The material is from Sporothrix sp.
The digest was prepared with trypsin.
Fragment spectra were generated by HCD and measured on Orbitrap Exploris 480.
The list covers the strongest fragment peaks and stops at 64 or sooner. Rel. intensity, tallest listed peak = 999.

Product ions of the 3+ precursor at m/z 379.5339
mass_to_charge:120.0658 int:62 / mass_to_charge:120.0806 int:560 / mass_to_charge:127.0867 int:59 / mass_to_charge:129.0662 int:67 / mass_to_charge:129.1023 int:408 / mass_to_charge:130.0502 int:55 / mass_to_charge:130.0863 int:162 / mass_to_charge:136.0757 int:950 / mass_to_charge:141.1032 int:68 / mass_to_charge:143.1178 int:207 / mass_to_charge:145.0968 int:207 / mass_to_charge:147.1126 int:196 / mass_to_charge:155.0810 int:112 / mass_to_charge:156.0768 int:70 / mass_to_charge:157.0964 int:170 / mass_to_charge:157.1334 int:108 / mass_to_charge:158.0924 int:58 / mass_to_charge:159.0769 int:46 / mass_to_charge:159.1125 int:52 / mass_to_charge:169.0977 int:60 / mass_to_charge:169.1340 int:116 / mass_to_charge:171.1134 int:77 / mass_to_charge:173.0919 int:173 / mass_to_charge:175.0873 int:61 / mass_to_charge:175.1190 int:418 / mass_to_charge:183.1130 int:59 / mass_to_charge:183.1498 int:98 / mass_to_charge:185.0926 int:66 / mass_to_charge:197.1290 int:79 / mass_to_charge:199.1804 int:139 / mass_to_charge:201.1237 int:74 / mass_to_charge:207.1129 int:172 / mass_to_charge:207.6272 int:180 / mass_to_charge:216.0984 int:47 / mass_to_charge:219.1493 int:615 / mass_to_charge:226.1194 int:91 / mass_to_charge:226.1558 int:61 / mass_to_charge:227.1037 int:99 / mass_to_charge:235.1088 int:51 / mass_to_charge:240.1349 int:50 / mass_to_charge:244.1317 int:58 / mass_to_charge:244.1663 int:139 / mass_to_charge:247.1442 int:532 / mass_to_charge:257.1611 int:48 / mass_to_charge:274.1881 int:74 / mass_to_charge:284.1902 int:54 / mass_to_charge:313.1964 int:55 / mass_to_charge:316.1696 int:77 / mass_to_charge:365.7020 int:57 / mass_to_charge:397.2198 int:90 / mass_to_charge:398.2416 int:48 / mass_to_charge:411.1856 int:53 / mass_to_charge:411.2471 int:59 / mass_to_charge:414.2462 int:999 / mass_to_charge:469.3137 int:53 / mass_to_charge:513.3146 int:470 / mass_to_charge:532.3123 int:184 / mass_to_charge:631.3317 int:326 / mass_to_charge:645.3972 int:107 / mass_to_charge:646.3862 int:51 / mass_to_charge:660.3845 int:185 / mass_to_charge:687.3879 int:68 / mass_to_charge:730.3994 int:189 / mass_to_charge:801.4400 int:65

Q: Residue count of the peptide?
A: Number of residues: 10.

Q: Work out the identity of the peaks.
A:
mz,ion
136.0757,immonium Y
158.0924,y1-NH3
175.1190,y1
207.1129,a2
226.1194,internal ATA-H2O
235.1088,b2
244.1317,internal ATA
257.1611,y2-NH3
274.1881,y2
316.1696,y5++
365.7020,y6++
411.2471,y3
631.3317,y5
730.3994,y6
801.4400,y7

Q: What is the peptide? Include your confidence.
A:
1. YATAVGYHVR	0.99

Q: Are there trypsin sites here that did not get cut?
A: Missed sites: 0.

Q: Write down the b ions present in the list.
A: b2.